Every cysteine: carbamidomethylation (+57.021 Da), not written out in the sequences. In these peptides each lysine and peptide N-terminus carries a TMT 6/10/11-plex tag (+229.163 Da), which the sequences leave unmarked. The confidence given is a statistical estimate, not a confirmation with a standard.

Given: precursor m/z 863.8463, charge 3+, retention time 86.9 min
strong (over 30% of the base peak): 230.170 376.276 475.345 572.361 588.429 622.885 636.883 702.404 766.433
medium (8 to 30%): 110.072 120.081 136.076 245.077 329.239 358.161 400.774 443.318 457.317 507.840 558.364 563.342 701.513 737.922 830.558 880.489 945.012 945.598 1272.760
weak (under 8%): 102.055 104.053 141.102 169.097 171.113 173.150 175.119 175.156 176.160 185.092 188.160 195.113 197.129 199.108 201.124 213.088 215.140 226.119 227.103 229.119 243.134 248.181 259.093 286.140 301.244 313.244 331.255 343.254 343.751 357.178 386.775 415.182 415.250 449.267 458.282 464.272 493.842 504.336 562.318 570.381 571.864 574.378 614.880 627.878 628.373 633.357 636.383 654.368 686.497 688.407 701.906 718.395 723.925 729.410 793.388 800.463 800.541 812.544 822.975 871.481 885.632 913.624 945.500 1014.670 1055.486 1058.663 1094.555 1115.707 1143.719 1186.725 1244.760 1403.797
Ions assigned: {"y1": 376.276, "y2": 475.345, "y3": 588.429, "y4": 701.513, "y5": 830.558, "y7": 1058.663, "y9": 1186.725, "b1": 329.239, "b2": 686.497, "b2^2": 343.751, "b3": 800.541, "b3^2": 400.774, "b4": 913.624, "b4^2": 457.317, "b5": 1014.670, "b5^2": 507.840, "b6": 1143.719, "b6^2": 572.361, "b7": 1272.760, "b7^2": 636.883, "b8": 1403.797, "b8^2": 702.404, "b9^2": 737.922, "b10^2": 766.433, "b11^2": 822.975, "b12^2": 880.489, "b13^2": 945.012, "y5-H2O": 812.544, "b7-H2O^2": 627.878, "b7-NH3^2": 628.373, "b9-NH3^2": 729.410, "b12-H2O^2": 871.481, "a1": 301.244, "a4": 885.632, "a7": 1244.760, "internal GL": 171.113, "internal LT-H2O": 197.129, "internal LD-CO": 201.124, "internal LT": 215.140, "internal LD": 229.119, "internal EI": 243.134, "internal DE": 245.077, "internal EE": 259.093, "internal GLD": 286.140, "internal AGLD": 357.178, "internal LDE": 358.161, "internal GLDE": 415.182, "immonium E": 102.055, "immonium M": 104.053, "cleaved tag": 230.170}
Plausible peptides:
#1 VKNLTEEMAGLDEIIVK: confident, 99%
Formula: C107[13C]12H204N23[15N]3O34S; Mass error: +4.0 ppm; Bond coverage: 16 of 16; Observed mass: 2588.517 Da; Order not shown by the fragments: none

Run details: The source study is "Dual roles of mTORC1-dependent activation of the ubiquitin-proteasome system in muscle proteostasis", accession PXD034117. The sample material stems from Mus musculus. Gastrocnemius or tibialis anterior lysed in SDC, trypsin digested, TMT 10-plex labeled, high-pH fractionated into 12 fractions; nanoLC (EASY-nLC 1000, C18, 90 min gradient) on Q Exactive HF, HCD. Experimental condition: material: skeletal muscle. Cleaved with trypsin. MS/MS acquired on Q Exactive HF.